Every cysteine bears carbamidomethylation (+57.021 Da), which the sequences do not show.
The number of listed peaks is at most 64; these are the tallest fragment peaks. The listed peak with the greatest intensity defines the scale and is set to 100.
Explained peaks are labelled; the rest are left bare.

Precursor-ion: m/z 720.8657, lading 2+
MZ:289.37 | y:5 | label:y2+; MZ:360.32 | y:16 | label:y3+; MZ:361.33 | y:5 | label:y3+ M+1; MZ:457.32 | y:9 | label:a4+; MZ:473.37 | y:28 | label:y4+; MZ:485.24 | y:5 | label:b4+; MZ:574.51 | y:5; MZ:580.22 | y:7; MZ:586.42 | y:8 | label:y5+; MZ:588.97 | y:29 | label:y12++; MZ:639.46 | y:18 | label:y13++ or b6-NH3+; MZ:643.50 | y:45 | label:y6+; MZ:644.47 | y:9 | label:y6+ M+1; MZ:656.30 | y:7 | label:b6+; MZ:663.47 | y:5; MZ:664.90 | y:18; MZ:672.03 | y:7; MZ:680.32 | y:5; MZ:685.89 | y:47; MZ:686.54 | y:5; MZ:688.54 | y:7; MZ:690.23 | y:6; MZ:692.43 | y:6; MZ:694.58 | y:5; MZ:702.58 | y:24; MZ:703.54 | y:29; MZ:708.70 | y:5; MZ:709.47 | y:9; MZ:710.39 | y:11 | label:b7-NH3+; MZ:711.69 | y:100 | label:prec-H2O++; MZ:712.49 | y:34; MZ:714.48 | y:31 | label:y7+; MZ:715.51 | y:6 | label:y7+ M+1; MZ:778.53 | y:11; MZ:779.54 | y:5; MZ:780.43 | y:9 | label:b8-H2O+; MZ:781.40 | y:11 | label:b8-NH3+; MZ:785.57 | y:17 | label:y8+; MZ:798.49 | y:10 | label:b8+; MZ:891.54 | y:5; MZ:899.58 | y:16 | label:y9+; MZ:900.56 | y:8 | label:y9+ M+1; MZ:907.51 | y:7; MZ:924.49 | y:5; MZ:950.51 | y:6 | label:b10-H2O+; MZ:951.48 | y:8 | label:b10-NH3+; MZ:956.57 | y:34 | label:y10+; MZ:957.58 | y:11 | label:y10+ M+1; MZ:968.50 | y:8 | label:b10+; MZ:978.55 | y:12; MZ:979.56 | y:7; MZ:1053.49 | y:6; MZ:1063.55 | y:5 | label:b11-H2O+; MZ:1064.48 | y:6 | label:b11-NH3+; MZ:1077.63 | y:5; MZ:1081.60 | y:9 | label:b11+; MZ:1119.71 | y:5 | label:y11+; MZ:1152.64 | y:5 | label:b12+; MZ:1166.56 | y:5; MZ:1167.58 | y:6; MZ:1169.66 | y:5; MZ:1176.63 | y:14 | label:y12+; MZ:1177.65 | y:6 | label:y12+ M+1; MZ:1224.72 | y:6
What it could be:
- YTGYGNAAGLLANR	0.99
Formula: C63H97N19O20
Mass error: +0.8 ppm
Intensity explained: 63%
Backbone bonds with an ion: 11 of 13
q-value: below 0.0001
Residues the ladder does not order: Y1-T2, N13-R14

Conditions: This one is from Magallana gigas. Protease for the digest: trypsin. MS2 resolution: low (0.5 m/z tolerance).